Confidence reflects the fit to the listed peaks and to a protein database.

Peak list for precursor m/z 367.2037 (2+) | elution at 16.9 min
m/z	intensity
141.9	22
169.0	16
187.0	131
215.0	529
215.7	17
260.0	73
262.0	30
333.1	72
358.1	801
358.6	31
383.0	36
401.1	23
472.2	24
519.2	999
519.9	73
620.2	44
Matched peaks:
  620.2 y6
  358.1 parent-H2O²⁺
Top hit: LGAGYPR (0.25)
Observed mass: 732.393 Da

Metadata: The sample originates from Homo sapiens. The digest was prepared with trypsin. Instrument for these spectra: LTQ Orbitrap Velos. Low-resolution MS/MS; allow 0.5 m/z on fragment masses.